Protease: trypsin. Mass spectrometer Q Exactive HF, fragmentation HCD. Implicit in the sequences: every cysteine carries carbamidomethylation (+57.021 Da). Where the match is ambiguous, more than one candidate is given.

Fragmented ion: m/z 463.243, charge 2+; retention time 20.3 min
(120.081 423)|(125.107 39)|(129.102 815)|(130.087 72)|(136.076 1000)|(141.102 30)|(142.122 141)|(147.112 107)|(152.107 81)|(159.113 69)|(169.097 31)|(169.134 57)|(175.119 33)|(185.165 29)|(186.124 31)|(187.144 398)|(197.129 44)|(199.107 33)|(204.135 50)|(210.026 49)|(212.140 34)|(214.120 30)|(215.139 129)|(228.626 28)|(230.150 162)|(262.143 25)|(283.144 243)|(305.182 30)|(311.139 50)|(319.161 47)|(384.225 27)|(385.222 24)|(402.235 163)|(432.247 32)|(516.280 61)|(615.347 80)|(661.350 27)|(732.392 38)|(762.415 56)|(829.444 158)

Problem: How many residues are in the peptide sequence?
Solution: 8 amino acid residues.

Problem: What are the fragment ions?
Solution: 120.081 [Imm-F], 129.102 [y1-H2O], 130.087 [y1-NH3], 136.076 [Imm-Y], 147.112 [y1], 186.124 [y2-H2O], 199.107 [internal PT], 204.135 [y2], 214.120 [internal VN], 283.144 [a2], 305.182 [y3], 311.139 [b2], 384.225 [y4-H2O], 402.235 [y4], 516.280 [y5], 615.347 [y6], 762.415 [y7]

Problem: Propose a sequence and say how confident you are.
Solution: YFVNPTGK (confidence 0.99)